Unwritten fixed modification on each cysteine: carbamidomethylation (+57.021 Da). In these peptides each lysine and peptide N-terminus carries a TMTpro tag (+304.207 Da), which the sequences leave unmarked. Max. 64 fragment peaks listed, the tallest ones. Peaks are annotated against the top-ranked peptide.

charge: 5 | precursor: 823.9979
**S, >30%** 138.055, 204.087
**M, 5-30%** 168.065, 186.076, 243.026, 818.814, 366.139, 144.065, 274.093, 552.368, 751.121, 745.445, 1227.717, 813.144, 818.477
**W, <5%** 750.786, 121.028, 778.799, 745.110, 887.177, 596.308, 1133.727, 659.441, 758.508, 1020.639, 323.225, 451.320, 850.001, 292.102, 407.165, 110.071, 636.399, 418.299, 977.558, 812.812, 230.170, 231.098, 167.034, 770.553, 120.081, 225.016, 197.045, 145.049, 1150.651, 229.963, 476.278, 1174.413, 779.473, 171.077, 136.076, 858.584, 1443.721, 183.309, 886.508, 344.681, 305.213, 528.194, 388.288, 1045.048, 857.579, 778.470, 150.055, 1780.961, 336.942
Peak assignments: y1+ = 451.320 | y2+ = 552.368 | b1+ = 418.299 | b3+ = 659.441 | b4+ = 758.508 | b5+ = 857.579 | b6+ = 1020.639 | b7+ = 1133.727 | b12++ = 850.001 | ox HexNAc fragment = 138.055 | ox HexNAc fragment = 144.065 | ox HexNAc-2H2O = 168.065 | ox HexNAc-H2O = 186.076 | ox HexNAc = 204.087 | ox HexHexNAc = 366.139 | ox Hex2HexNAc = 528.194 | Y0+++ = 750.786 | Y1+++ = 818.477 | immonium H = 110.071 | immonium Y = 136.076 | cleaved tag = 305.213 | Y0+++ M+1 = 751.121 | b5+ M+1 = 858.584
Suggested sequence: LLQVVYLHSNNITK plus an N-glycan near 1865 Da; its composition is open, taking the precursor as the M+1 isotope peak
Confidence: 0.90
Precursor neutral mass: 4114.953 Da

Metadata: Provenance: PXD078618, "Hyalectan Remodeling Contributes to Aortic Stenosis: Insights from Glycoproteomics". This one is from Homo sapiens. Sample conditions: material: aortic valve leaflet; extract: guanidine HCl extract, glycopeptide enriched (HILIC-Z); multiplexed groups: control valve, noncalcified and calcified regions of diseased valve, pooled reference. Digestion protease: trypsin. For these measurements the instrument was Orbitrap Ascend and fragmentation was done by HCD.